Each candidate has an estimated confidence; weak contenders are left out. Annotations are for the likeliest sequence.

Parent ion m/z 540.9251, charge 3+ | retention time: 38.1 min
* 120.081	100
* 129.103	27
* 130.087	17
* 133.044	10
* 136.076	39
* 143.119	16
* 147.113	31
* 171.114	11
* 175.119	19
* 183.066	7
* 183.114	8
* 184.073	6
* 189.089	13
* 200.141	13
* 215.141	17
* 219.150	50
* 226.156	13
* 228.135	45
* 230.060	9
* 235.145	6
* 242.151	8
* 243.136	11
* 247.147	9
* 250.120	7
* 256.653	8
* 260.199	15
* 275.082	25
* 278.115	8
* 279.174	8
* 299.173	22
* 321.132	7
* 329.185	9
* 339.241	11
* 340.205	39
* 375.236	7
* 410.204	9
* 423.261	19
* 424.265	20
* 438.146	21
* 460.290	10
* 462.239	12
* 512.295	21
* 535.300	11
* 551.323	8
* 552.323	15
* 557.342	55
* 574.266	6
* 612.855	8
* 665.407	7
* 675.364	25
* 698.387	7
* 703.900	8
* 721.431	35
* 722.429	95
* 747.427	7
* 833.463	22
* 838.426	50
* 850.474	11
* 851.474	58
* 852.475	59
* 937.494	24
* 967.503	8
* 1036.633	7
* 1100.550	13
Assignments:
120.08	immonium F
133.04	immonium C(cam)
136.08	immonium Y
175.12	y1
219.15	a2
247.15	b2
256.65	y4²⁺
375.24	y3
438.15	int. C[+57.0215]NY
512.30	y4
675.36	y5
838.43	y6
937.49	y7
1100.55	y8
Possible identities: {"FVC[+57.0215]NYVYYHSLR": "99%"}
Modified residues: carbamidomethylation on C3; Formula: C76H105N19O19S; Precursor error: -1.2 ppm; Explained intensity: 30%; Bond coverage: 8 of 11; Observed mass: 1619.753 Da; Residues the ladder does not order: F1-V2, C3-N4, S10-L11

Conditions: Sample details: organism: Arabidopsis thaliana; strain: Columbia; material: submerged culture medium; genotype: wild type; medium: B5 liquid medium with 1% sucrose; extract: Lys-C/trypsin digest. Protein digestion was performed with trypsin. Fragmentation was carried out by HCD, with Q Exactive as the instrument.